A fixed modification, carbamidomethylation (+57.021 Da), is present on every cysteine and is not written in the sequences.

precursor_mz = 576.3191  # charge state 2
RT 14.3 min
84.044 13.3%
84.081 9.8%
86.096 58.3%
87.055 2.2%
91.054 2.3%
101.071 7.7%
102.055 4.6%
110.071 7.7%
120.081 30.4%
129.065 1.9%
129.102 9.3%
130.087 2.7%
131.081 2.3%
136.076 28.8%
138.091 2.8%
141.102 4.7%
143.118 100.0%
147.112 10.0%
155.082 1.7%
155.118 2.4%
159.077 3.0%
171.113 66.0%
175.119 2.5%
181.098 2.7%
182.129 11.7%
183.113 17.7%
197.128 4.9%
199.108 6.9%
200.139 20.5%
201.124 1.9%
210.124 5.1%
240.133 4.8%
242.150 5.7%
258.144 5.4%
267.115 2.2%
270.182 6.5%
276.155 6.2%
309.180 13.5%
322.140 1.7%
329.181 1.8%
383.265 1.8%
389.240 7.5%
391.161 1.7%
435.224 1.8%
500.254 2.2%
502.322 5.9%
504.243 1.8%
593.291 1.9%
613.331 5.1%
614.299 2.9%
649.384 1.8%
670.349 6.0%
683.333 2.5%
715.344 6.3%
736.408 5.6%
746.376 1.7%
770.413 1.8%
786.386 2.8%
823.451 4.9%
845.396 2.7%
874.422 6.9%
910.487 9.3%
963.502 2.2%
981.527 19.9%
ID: AVASSSFLIEK (confidence 99%)
PTMs: none
Chemical formula: C52H86N12O17
Calculated mass: 1150.6234 Da
Precursor mass error: +0.2 ppm
Intensity explained: 64%
Bonds covered: 8 of 10
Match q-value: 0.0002
Protein: Ribosomal RNA small subunit methyltransferase G (rsmG, O25703)
Location: 121-131
Residues whose order the peaks leave open: A1-V2
Peaks accounted for: [(84.044, "imm. E-H2O"), (84.081, "imm. K-NH3"), (86.096, "imm. L/I"), (102.055, "imm. E"), (120.081, "imm. F"), (129.102, "y1-H2O"), (130.087, "y1-NH3"), (131.081, "int AS-CO"), (143.118, "a2"), (147.112, "y1"), (159.077, "int AS"), (171.113, "b2"), (242.150, "b3"), (258.144, "y2-H2O"), (276.155, "y2"), (322.140, "int SSF"), (329.181, "b4"), (389.240, "y3"), (435.224, "int SSFL"), (502.322, "y4"), (649.384, "y5"), (823.451, "y7"), (910.487, "y8"), (963.502, "y9-H2O"), (981.527, "y9")]

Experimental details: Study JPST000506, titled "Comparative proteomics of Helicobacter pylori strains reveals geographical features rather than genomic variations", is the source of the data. Experimental condition: organism: Helicobacter pylori. The digesting enzyme was trypsin.